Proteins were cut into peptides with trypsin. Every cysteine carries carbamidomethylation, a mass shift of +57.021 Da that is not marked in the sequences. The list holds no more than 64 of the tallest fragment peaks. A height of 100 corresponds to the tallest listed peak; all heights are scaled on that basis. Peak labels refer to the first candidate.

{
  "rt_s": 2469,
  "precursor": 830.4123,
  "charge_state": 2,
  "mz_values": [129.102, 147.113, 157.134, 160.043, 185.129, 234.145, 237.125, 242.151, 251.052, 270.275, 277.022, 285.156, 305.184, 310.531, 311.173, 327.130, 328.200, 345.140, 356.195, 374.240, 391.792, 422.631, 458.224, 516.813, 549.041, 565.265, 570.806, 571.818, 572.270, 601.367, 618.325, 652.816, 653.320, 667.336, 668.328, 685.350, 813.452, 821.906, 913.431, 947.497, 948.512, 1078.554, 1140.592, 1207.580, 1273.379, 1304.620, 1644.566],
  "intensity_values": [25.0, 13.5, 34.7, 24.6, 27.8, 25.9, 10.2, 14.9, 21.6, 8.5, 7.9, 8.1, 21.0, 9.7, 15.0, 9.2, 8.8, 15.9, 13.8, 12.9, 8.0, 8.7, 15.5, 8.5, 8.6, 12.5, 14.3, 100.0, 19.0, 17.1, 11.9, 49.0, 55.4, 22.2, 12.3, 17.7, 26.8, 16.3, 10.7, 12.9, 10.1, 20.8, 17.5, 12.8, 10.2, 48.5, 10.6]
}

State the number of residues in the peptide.
A total of 16 residues.

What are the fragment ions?
129.10: y1-H2O | 147.11: y1 | 157.13: a2 | 185.13: b2 | 234.15: y2 | 242.15: b3 | 285.16: internal LGN | 305.18: y3 | 328.20: a4 | 356.20: b4 | 565.27: b6-NH3 | 618.33: y6 | 652.82: y12++ | 653.32: y12++ 13C | 821.91: prec-NH3++ | 947.50: y9 | 1207.58: y11 | 1304.62: y12

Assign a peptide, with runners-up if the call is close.
ALGNPEMSNKNAQASK
Conf.: 0.99
Runners-up: -